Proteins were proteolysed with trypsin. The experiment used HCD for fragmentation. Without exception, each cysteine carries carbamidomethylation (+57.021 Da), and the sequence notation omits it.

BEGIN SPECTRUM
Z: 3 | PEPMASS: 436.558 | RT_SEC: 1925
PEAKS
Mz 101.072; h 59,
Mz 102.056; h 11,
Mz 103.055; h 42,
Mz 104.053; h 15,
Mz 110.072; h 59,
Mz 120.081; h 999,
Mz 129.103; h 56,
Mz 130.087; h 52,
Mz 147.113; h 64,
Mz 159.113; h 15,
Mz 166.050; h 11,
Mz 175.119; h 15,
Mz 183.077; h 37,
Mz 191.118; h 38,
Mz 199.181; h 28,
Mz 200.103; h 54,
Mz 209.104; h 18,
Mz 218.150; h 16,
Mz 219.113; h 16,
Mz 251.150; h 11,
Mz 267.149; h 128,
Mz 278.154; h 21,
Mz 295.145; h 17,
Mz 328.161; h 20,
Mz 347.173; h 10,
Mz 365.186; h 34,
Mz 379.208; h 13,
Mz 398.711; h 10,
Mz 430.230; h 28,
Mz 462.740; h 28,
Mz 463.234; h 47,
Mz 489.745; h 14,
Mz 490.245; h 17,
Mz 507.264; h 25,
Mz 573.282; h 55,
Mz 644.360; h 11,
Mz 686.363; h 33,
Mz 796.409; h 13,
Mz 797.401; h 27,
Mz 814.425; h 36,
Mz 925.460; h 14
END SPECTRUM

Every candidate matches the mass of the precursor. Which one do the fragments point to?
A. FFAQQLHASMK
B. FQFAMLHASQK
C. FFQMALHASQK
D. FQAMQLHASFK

Selected: A, FFAQQLHASMK.

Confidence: 99%
Peaks accounted for: 120.081 imm F; 267.149 a2; 147.113 y1; 110.072 imm H; 101.072 imm Q; 129.103 y1-18; 573.282 y5; 200.103 int. AQ; 130.087 y1-17; 463.234 b8-18^2+; 191.118 int. FA-28; 814.425 y7; 365.186 y3; 686.363 y6; 462.740 y8-18^2+; 797.401 y7-17; 507.264 y9^2+; 278.154 y2; 328.161 int. AQQ; 209.104 int. HA; 295.145 b2; 219.113 int. FA; 104.053 imm M; 925.460 b8-18; 796.409 y7-18; 379.208 int. QLH; 251.150 int. LH; 347.173 y3-18; 398.711 y7-18^2+